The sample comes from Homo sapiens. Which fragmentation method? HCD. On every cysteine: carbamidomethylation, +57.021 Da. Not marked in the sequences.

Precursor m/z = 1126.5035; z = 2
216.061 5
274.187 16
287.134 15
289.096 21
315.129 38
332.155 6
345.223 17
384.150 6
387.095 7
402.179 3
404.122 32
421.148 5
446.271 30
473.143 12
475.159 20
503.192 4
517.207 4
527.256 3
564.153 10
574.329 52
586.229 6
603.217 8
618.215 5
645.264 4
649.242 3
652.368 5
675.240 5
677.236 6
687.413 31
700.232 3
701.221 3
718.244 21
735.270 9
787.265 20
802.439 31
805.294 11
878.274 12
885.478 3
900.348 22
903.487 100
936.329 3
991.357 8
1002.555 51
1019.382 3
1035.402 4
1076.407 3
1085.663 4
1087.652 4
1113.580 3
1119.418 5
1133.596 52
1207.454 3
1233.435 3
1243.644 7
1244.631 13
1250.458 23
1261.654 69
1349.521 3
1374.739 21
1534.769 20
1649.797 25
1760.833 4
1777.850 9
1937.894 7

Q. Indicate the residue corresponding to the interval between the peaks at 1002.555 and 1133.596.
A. The difference is 131.041, which corresponds to methionine (M), residue mass 131.040.

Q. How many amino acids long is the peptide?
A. The peptide has 19 residues.

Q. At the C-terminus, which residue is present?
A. That is arginine (R).

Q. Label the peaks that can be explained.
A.
y2	274.187
y3	345.223
y4	446.271
y5	574.329
y6	687.413
y7	802.439
y8	903.487
y9	1002.555
y10	1133.596
y11	1261.654
y12	1374.739
y13	1534.769
y14	1649.797
y15	1777.850
y16	1937.894
b2	216.061
b3	315.129
b4	475.159
b5	603.217
b6	718.244
b7	878.274
b8	991.357
b9	1119.418
b10	1250.458
b11	1349.521
y8-H2O	885.478
y11-H2O	1243.644
y11-NH3	1244.631
y15-NH3	1760.833
b6-H2O	700.232
b6-NH3	701.221
b10-NH3	1233.435
a3	287.134
int CQ	289.096
int CIQ	402.179
int CQD	404.122
int DVCQ	503.192
int QDCI	517.207
int CQDC	564.153

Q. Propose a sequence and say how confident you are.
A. [+43.0058]-GDVCQDCIQMVTDIQTAVR
Match confidence: secure
Alternatives: -

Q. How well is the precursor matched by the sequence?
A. theoretical_mz=1126.5088; error=-4.7 ppm.

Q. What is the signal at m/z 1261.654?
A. The peak at m/z 1261.654 is assigned to y11, which represents the last 11 residues (QMVTDIQTAVR), charge 1+.

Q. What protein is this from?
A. Prosaposin (PSAP, P07602), residues 195 to 213.

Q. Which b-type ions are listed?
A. b2, b3, b4, b5, b6, b7, b8, b9, b10 and b11.